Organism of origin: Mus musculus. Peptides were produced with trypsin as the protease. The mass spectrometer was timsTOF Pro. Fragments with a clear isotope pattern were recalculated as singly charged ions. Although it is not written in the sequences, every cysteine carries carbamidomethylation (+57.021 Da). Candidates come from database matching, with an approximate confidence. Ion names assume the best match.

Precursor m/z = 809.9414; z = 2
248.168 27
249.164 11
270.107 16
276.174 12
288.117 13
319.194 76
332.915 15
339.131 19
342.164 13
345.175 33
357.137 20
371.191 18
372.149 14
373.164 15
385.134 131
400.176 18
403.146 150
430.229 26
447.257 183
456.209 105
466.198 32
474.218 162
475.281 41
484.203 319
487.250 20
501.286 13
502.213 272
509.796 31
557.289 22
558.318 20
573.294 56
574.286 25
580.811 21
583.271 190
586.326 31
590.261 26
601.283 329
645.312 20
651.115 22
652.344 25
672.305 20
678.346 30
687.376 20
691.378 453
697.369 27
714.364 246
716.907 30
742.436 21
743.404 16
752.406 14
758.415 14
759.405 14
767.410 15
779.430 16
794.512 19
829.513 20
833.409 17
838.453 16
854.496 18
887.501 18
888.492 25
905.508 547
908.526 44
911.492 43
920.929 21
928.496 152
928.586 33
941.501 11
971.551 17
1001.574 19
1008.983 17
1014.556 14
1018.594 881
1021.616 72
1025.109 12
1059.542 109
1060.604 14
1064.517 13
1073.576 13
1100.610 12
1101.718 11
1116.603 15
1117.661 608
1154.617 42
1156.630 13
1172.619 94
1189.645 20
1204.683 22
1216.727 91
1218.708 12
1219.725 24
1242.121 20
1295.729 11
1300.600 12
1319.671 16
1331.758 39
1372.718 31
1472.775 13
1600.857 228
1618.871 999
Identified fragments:
319.194 → y3 +ATK
447.257 → y4 +Q
691.378 → y6 +ML
905.508 → y7 +K(hib)
1018.594 → y8 +I
509.796 → y8++
1117.661 → y9 +V
1216.727 → y10 +V
1331.758 → y11 +D
716.907 → y12++ +T
288.117 → b3 +EGT
403.146 → b4 +D
502.213 → b5 +V
601.283 → b6 +V
714.364 → b7 +I
928.496 → b8 +K(hib)
1059.542 → b9 +M
1172.619 → b10 +L
1472.775 → b13 +QAT
430.229 → y4-NH3
887.501 → y7-H2O
888.492 → y7-NH3
1001.574 → y8-NH3
501.286 → y8-NH3++
270.107 → b3-H2O
385.134 → b4-H2O
484.203 → b5-H2O
583.271 → b6-H2O
1154.617 → b10-H2O
474.218 → a5
1618.871 → p
Top candidate: EGTDVVIK(hib)MLQATK - very likely
PTMs: hydroxyisobutyrylation on K8 | Molecular formula: C70H123N17O24S | Theoretical neutral mass: 1617.8648 Da | Precursor error: +2.2 ppm | Intensity explained: 78% | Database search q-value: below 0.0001 | From protein: Isoleucine--tRNA ligase, mitochondrial (Iars2, Q8BIJ6) | Protein positions: 438-451 | Species: Mus musculus | Observed mass: 1617.868 Da